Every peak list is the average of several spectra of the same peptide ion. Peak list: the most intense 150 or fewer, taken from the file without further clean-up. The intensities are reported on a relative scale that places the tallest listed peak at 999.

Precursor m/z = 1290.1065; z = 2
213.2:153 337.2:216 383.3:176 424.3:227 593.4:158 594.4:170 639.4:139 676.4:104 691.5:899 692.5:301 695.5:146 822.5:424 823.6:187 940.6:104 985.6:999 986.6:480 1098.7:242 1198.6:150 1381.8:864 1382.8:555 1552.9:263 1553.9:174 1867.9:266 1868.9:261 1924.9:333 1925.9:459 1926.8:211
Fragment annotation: 691.5 [y6] | 822.5 [y7] | 985.6 [y8] | 1098.7 [y9] | 1381.8 [y11] | 1552.9 [y13] | 1867.9 [y16] | 1924.9 [y17] | 1198.6 [b13] | 424.3 [b5-NH3] | 695.5 [b8-NH3] | 692.5 [y6 isotope] | 823.6 [y7 isotope] | 986.6 [y8 isotope] | 1382.8 [y11 isotope] | 1553.9 [y13 isotope] | 1868.9 [y16 isotope] | 1925.9 [y17 isotope]
Candidates, best first:
1) GPDGNTIGPSMGNPWIYMYPNGLK (confidence 90%)
Elemental formula: C116H171N29O34S2
Calculated mass: 2578.1985 Da
Explained intensity: 83%
Stretches of unproven order: G1-I7, P9-M11, G12-N13, P14-W15, Y19-K24

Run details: Sample species: Zea mays. Fragmentation type: HCD. MS2 resolution: low (0.5 m/z tolerance).